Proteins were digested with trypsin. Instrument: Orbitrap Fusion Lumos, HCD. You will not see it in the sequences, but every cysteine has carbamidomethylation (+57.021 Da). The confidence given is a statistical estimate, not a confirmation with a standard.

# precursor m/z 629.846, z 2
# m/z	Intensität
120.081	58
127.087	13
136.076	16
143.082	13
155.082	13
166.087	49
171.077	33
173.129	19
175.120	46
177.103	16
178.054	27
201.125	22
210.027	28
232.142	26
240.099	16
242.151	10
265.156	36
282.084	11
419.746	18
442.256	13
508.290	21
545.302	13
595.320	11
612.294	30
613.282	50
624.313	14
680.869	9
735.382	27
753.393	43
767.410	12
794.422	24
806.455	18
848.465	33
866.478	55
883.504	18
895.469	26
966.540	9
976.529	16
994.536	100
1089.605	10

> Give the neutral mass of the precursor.
From (m/z − 1.00728) × 2 we get 1257.677 Da.

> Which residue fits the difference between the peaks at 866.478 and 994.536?
A gap of 128.058 fits glutamine (Q), residue mass 128.059.

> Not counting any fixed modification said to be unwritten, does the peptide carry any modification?
Nope.

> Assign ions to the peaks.
- 166.087: y1 +F
- 265.156: y2 +V
- 201.125: b2 +VT
- 508.290: b5 +GLH
- 595.320: b6 +S
- 753.393: b8 +GT
- 866.478: b9 +L
- 994.536: b10 +Q
- 735.382: b8-H2O
- 848.465: b9-H2O
- 976.529: b10-H2O
- 173.129: a2
- 966.540: a10
- 242.151: int LQ
- 120.081: imm(F)

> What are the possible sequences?
VTGLHSGTLQVF
Chance of being right: 99%
Alternatives: -